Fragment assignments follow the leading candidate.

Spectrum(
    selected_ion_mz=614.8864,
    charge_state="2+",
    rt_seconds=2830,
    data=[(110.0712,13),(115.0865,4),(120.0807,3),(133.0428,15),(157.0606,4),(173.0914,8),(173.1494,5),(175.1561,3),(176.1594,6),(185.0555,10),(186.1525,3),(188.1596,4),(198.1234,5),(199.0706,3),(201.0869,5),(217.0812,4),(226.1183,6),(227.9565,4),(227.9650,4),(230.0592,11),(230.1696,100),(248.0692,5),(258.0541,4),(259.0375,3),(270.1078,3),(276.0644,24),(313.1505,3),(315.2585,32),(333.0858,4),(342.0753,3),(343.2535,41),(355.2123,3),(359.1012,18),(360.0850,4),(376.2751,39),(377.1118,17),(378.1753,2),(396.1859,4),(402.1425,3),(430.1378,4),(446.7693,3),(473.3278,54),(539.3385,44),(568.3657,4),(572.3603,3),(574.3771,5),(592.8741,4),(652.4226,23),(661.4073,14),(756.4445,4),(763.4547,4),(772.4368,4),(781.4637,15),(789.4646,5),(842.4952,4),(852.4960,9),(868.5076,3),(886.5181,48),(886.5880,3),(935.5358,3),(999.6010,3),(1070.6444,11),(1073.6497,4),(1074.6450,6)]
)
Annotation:
376.2751	y1 +K[TMT6plex]
473.3278	y2 +P
574.3771	y3 +T
661.4073	y4 +S
789.4646	y5 +Q
886.5181	y6 +P
343.2535	b1 +[TMT6plex]-L
568.3657	b3 +PQ
756.4445	b5 +ST
772.4368	y5-NH3
868.5076	y6-H2O
315.2585	a1
313.1505	int PQS
230.1696	tag ion
Leading candidate: [TMT6plex]-LPQSTPK[TMT6plex], 0.99
Calculated monoisotopic mass: 1227.7593 Da; Precursor mass error: -0.8 ppm; Matched intensity: 50%; Cleavages seen: 6 of 6; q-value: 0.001; Protein's organism: Drosophila melanogaster; Neutral mass: 1227.758 Da; Residues the ladder does not order: none

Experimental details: Source organism: Drosophila melanogaster. The peptides come from proteins digested with trypsin. Precursors were fragmented using HCD; instrument: Orbitrap Fusion.